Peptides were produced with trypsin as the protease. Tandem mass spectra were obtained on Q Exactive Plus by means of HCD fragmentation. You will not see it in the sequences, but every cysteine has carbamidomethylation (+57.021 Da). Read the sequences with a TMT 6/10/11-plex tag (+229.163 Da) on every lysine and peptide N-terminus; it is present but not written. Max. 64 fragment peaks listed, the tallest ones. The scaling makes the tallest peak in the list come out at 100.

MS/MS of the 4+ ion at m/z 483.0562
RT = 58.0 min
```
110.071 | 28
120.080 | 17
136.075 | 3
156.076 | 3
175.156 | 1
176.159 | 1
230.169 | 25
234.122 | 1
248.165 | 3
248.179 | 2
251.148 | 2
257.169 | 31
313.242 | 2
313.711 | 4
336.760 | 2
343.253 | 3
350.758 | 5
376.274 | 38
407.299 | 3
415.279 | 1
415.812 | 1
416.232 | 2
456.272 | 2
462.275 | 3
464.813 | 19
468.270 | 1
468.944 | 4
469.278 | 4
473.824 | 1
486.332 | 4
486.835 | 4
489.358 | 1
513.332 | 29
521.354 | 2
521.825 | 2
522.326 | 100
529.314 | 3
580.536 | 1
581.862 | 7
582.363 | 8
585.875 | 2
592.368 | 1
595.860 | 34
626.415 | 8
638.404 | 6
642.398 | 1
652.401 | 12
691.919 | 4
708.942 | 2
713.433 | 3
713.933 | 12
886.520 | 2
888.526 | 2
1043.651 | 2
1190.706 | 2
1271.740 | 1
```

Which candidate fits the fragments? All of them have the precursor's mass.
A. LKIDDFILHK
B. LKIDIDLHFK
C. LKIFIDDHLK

Best fit: A
Matched b and y ion counts: 15 for A, 7 for B and 8 for C.

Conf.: confident
What each peak is:
immonium H 110.071
immonium F 120.080
intact tag 230.169
internal-LH 251.148
y2²⁺ 257.169
y3²⁺ 313.711
b1 343.253
b2²⁺ 350.758
y1 376.274
b3²⁺ 407.299
b4²⁺ 464.813
y2 513.332
b5²⁺ 522.326
b6²⁺ 595.860
y3 626.415
b7²⁺ 652.401
b8²⁺ 708.942
b5 1043.651
b6 1190.706